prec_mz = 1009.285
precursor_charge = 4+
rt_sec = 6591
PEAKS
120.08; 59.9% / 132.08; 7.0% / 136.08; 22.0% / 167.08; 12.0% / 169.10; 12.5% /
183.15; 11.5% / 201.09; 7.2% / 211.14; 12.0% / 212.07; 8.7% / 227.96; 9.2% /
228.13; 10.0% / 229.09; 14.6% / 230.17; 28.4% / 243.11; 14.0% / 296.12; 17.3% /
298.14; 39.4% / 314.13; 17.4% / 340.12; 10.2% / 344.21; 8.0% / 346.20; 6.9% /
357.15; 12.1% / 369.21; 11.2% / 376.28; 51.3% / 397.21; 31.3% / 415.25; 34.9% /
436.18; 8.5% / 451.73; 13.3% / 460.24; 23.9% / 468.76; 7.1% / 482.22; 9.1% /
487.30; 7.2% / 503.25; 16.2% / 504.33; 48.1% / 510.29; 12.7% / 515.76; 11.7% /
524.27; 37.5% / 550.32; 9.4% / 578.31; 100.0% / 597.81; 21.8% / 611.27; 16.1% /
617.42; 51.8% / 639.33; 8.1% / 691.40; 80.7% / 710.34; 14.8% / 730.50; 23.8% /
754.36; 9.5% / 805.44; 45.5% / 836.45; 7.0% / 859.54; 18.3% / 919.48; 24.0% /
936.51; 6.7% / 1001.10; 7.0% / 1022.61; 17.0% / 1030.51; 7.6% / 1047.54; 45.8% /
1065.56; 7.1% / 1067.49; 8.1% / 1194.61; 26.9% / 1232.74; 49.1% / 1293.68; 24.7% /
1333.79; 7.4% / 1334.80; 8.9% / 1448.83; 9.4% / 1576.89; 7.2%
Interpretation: (+229.16)-NAYINNQFVPSEPAEVLEDVQNTPLYEILQK(+229.16)
Match confidence: almost certain, 99%
Modified residues: a TMT 6/10/11-plex tag on the N-terminus and a TMT 6/10/11-plex tag on K31; Theoretical neutral mass: 4033.1090 Da; Matched intensity: 80%; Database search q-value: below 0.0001; Protein's organism: Drosophila melanogaster; Measured neutral mass: 4033.111 Da; Order not shown by the fragments: P10-N22, P24-L25
Peaks accounted for: 578.31 [b3], 691.40 [b4], 120.08 [immonium F], 617.42 [y3], 376.28 [y1], 1232.74 [y8], 504.33 [y2], 1047.54 [b7], 805.44 [b5], 298.14 [internal EPA], 415.25 [b2], 397.21 [internal PAEV], 230.17 [cleaved tag], 1194.61 [b8], 1293.68 [b9], 919.48 [b6], 730.50 [y4], 136.08 [immonium Y], 859.54 [y5], 314.13 [internal PSE], 296.12 [internal PSE-H2O], 1022.61 [y6], 503.25 [internal PLYE], 611.27 [internal PSEPAE], 229.09 [internal NN], 243.11 [internal NQ], 510.29 [internal PAEVL], 169.10 [internal PA], 357.15 [internal NNQ], 211.14 [internal PL], 183.15 [internal PL-CO], 228.13 [internal IN], 550.32 [a3], 482.22 [internal PSEPA], 1334.80 [y9 iso1], 639.33 [internal PAEVLE], 344.21 [b1], 1030.51 [b7-NH3], 1333.79 [y9], 487.30 [y2-NH3], 201.09 [internal AE]

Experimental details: The biological source of the sample is Drosophila melanogaster. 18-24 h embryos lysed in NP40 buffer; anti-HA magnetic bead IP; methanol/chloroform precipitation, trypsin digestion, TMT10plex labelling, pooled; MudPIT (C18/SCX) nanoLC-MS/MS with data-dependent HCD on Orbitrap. Experimental condition: material: embryos; time: 18-24 h after egg laying; extract: anti-HA immunoprecipitation; mixed conditions: BRWD3-HA IP and Oregon-R control IP, 3 replicates each. Protease: trypsin. Spectra were recorded on Orbitrap Fusion using HCD fragmentation.